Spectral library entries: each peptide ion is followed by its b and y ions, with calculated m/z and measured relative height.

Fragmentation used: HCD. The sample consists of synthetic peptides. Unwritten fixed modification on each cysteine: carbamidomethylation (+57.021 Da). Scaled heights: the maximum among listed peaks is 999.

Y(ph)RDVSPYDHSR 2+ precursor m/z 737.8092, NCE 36
175.119 300 y1+
262.151 90 y2+
399.210 999 y3+
400.138 110 b2+
514.237 30 y4+
515.165 220 b3+
607.237 30 b9++
614.233 80 b4+
650.753 30 b10++
677.300 20 y5+
701.265 110 b5+
774.353 240 y6+
861.385 200 y7+
960.453 110 y8+
961.382 120 b7+
1075.480 80 y9+
1076.408 849 b8+
1213.467 30 b9+
1300.499 20 b10+

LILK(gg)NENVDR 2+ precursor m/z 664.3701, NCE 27
175.119 100 y1+
227.175 400 b2+
290.146 100 y2+
340.259 40 b3+
389.214 40 y3+
470.267 20 b7++
494.744 190 y7++
503.257 110 y4+
551.286 999 y8++
582.397 100 b4+
607.828 230 y9++
632.300 130 y5+
696.440 20 b5+
746.343 739 y6+
825.483 20 b6+
988.481 519 y7+
1038.594 30 b8+
1101.565 739 y8+
1153.621 20 b9+
1214.649 30 y9+

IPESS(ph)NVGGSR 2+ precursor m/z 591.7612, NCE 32
175.119 90 y1+
211.144 90 b2+
262.151 20 y2+
319.172 30 y3+
340.187 30 b3+
376.194 220 y4+
427.219 20 b4+
475.262 50 y5+
535.219 999 y10++
589.305 80 y6+
756.304 30 y7+
843.336 100 y8+
1069.431 90 y10+

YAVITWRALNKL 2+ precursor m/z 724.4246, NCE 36
132.102 10 y1+
235.108 999 b2+
260.197 90 y2+
334.176 260 b3+
374.240 40 y3+
447.260 10 b4+
501.298 20 y8++
557.840 20 y9++
558.361 30 y5+
607.374 30 y10++
642.893 20 y11++
714.462 70 y6+
890.488 50 b7+
900.541 210 y7+
961.525 40 b8+
1001.589 709 y8+
1074.609 50 b9+
1114.673 539 y9+
1188.652 70 b10+
1213.742 220 y10+
1284.779 80 y11+

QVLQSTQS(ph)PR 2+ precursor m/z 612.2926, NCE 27
175.119 110 y1+
228.134 589 b2+
272.172 739 y2+
341.218 310 b3+
439.170 130 y3+
442.187 100 y7++
498.729 130 y8++
668.276 280 y5+
755.308 919 y6+
883.367 200 y7+
996.451 999 y8+
1095.519 80 y9+

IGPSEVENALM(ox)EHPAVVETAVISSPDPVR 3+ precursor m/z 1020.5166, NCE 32
171.113 60 b2+
175.119 140 y1+
268.166 120 b3+
371.240 999 y3+
484.240 100 b5+
486.267 20 y4+
583.320 230 y5+
670.352 210 y6+
712.330 50 b13++
757.384 509 y7+
760.856 50 b14++
796.375 30 b15++
818.949 40 y16++
826.394 30 b8+
845.909 30 b16++
870.468 519 y8+
887.478 70 y17++
895.443 40 b17++
897.431 30 b9+
959.964 30 b18++
969.536 360 y9+
1010.488 100 b19++
1025.517 120 y19++
1040.573 190 y10+
1046.007 40 b20++
1082.059 170 y20++
1095.541 40 b21++
1117.578 110 y21++
1141.621 240 y11+
1174.599 180 y22++
1239.121 360 y23++
1270.664 290 y12+
1286.593 30 b12+
1288.655 280 y24++
1345.155 50 b26++
1353.176 100 y25++
1369.732 260 y13+
1396.692 140 y26++
1423.652 30 b13+
1445.219 40 y27++
1468.801 110 y14+
1473.729 50 y28++
1539.838 40 y15+
1636.891 480 y16+
1773.949 50 y17+

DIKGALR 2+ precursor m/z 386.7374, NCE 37
175.119 420 y1+
229.118 10 b2+
272.682 80 y5++
288.203 40 y2+
359.240 70 y3+
416.262 999 y4+
544.357 519 y5+

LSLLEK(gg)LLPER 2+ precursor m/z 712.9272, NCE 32
175.119 90 y1+
201.123 100 b2+
304.162 20 y2+
314.207 120 b3+
401.214 999 y3+
427.292 40 b4+
435.264 40 y6++
499.785 40 y7++
514.298 370 y4+
556.334 130 b5+
612.869 60 y9++
627.382 310 y5+
656.385 80 y10++
798.472 80 b6+
869.520 280 y6+
911.556 120 b7+
998.563 470 y7+
1024.640 120 b8+
1111.647 280 y8+
1224.731 70 y9+
1311.763 30 y10+